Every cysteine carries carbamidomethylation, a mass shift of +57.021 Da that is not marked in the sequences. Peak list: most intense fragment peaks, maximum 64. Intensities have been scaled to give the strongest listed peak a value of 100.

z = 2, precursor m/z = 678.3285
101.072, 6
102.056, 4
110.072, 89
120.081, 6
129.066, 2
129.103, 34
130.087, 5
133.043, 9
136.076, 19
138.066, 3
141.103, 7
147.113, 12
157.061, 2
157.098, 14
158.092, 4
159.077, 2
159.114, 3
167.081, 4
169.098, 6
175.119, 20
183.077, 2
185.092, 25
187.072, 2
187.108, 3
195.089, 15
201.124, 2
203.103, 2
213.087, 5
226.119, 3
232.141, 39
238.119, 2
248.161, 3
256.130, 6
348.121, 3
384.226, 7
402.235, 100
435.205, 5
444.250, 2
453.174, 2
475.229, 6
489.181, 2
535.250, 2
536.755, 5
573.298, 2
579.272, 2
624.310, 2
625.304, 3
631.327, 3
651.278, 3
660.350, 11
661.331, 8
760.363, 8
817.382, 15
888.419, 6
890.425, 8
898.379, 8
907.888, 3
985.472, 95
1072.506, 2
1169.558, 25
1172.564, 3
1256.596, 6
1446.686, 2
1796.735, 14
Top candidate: VSPSPAGPQGSSER
Confidence: secure
Formula: C55H90N18O22
Share of listed intensity explained: 31%
Backbone bonds with an ion: 9 of 13
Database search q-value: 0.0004
Protein: Protein mono-ADP-ribosyltransferase PARP12 (Parp12, Q8BZ20)
Residues: 252-265
Neutral mass: 1354.642 Da
Annotated peaks: y1 at 175.119; y5 at 535.250; y7 at 760.363; y8 at 817.382; y9 at 888.419; y10 at 985.472; y11 at 1072.506; y11^2 at 536.755; y12 at 1169.558; y13 at 1256.596; b2 at 187.108; y1-NH3 at 158.092; b2-H2O at 169.098; a2 at 159.114; int PAG at 226.119; int SPA-H2O at 238.119; int SPA at 256.130; imm(Q) at 101.072; imm(E) at 102.056

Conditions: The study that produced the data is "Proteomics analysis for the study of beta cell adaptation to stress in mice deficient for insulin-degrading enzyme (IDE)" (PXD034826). The material is from Mus musculus. The digest was prepared with trypsin. MS instrument: timsTOF. Fragment m/z values are singly charged equivalents where a charge could be assigned, and as recorded otherwise.